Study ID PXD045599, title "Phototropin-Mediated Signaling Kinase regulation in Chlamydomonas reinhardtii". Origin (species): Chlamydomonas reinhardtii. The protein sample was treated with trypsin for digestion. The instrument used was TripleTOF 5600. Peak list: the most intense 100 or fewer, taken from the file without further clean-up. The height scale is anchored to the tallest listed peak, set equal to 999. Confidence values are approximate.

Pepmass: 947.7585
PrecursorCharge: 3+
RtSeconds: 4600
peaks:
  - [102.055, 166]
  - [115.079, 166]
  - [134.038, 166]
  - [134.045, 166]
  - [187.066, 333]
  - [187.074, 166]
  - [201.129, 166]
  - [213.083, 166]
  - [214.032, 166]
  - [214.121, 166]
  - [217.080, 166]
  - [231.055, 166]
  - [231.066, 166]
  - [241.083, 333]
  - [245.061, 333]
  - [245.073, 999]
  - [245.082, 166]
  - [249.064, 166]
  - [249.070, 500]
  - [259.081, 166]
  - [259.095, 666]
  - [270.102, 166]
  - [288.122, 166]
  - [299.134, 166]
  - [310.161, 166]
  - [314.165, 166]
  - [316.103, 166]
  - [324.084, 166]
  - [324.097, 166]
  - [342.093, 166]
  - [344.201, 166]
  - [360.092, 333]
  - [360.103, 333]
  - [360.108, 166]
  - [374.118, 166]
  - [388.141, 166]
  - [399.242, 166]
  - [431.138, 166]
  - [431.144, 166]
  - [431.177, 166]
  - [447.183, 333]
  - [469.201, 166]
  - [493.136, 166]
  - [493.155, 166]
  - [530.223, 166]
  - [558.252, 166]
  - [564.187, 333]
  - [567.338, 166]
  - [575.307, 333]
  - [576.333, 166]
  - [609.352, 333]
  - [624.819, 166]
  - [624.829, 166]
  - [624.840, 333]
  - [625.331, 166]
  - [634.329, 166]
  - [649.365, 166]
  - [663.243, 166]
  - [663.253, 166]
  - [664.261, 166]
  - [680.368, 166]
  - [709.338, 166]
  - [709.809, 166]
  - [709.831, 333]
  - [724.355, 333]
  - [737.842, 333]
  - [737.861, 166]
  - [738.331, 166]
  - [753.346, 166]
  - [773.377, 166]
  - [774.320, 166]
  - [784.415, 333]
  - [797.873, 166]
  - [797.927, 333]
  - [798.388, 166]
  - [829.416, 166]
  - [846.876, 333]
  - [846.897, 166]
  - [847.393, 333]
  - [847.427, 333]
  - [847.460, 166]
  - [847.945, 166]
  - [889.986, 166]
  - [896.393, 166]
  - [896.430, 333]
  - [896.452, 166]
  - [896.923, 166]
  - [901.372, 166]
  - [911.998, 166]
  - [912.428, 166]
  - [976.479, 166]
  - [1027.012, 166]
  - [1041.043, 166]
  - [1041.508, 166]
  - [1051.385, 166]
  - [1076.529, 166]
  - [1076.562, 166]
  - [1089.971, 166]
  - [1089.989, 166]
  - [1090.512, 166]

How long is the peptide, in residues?
Residue count: 26.

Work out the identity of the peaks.
- immonium E, 102.055
- y1, 134.045
- y2-H2O, 231.066
- y2, 249.070
- y3-H2O, 360.103
- y4, 493.136
- y5, 564.187
- b6, 609.352
- b12-H3PO4++, 624.829
- b12-H3PO4++ M+1, 625.331
- y6, 663.243
- b13++, 709.338
- b14++, 737.842
- b15++, 773.377
- b16++, 846.897
- b16++ M+1, 847.393
- b17-H3PO4++, 847.427
- b17++, 896.430
- b19-H3PO4++, 976.479
- b20++, 1089.989

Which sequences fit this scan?
RGPANLGLRES[Phospho]DAGAFVEEEVADEDD (0.99)

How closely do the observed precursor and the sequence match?
Error +14.0 ppm vs. calculated m/z 947.7452.

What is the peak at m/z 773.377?
At m/z 773.377: b15++, corresponding to the first 15 residues (RGPANLGLRESDAGA), charge 2+.